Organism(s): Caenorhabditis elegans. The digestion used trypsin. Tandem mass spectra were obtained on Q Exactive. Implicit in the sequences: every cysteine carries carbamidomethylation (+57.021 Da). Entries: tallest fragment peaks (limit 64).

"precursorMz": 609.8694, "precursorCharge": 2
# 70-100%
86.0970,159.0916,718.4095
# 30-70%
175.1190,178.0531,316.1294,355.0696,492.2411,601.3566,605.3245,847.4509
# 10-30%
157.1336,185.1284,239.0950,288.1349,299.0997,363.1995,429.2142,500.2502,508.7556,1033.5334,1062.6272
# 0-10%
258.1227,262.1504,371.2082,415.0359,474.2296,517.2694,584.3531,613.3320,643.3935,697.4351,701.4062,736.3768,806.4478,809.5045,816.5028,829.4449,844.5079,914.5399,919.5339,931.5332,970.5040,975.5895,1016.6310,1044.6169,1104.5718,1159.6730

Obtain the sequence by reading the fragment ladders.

A precursor at m/z 609.8694 with charge 2+ means a neutral mass of 1217.724 Da.

From the C-terminus, the y series, with water plus one proton (19.018) as its origin:
y1 175.1190: +156.1012 = R
y 975.5895: +800.4705 = a stretch of undetermined residues
y 1062.6272: +87.0377 = S
Last y ion to MH+: 156.10 = R

Beginning at a proton (1.007), read the b ions from the N-terminus:
b 584.3531: +583.3458 = a stretch of undetermined residues
b 697.4351: +113.0820 = L/I
b 844.5079: +147.0728 = F
b 931.5332: +87.0253 = S
b 1044.6169: +113.0837 = L/I
What is left from the last b ion to MH+ less water: 156.10 = R

b 584.3531 plus y 975.5895 differs from the neutral mass plus two protons by 340.20 = a stretch of undetermined residues

Reading, N- to C-terminus: RS[340.20]LFSLR (unresolved stretches are given as masses). Read L as L or I.

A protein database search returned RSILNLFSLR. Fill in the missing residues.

Gap 340.20 -> ILN (340.211)
Calculated mass 1217.724 Da; observed 1217.724 Da.

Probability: 99%
Matched peaks:
ion	m/z
y1	175.1190
y8	975.5895
y9	1062.6272
b5	584.3531
b6	697.4351
b7	844.5079
b8	931.5332
b9	1044.6169
a7	816.5028
prec-NH3^2+	601.3566
immonium L/I	86.0970
Probable co-eluting peptide: LAWELLETSR (2+, m/z 609.33): b2 185.1284, y2 262.1504, y3 363.1995, b3 371.2082, y4 492.2411, b4 500.2502, y5 605.3245, b5 613.3320, y6 718.4095, y7 847.4509, y8 1033.5334, y9 1104.5718